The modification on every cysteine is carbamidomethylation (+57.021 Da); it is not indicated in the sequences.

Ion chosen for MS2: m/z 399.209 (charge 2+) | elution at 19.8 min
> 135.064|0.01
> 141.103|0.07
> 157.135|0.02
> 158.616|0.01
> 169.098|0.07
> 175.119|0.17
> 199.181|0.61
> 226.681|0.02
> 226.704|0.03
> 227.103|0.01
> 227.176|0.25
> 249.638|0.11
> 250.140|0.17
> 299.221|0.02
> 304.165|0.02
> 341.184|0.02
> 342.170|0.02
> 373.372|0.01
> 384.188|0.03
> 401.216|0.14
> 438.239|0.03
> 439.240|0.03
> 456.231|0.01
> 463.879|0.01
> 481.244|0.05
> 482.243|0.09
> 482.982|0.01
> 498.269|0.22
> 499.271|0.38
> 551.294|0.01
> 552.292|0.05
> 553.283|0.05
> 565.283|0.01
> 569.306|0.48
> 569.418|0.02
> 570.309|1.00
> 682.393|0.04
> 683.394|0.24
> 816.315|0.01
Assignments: 569.31 -> y5; 498.27 -> y4; 175.12 -> y1; 401.22 -> y3; 249.64 -> y4++; 481.24 -> y4-NH3; 682.39 -> y6; 384.19 -> y3-NH3; 304.17 -> y2; 551.29 -> y5-H2O
Plausible peptides:
1. DLAPPER (0.90)
Mods: none; Chemical formula: C34H56N10O12; Theoretical neutral mass: 796.4079 Da; Bond coverage: 6 of 6; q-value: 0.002; Protein match: Nuclear pore complex protein Nup98-Nup96 (NUP98, P52948); Residues: 1673-1679; Organism: Homo sapiens; Precursor neutral mass: 796.403 Da; Residues the ladder does not order: none

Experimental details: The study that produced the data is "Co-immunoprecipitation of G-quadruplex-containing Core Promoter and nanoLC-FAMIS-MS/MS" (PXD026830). The biological source of the sample is Homo sapiens. Recorded for this sample: strain: HEK293T; material: nuclear extract; extract: pull-down with biotinylated G4-containing core promoter DNA; treatment: TMPyP4; dose: 20 µM. enzyme=trypsin. The spectra come from Orbitrap Exploris 480, and fragmentation was by HCD.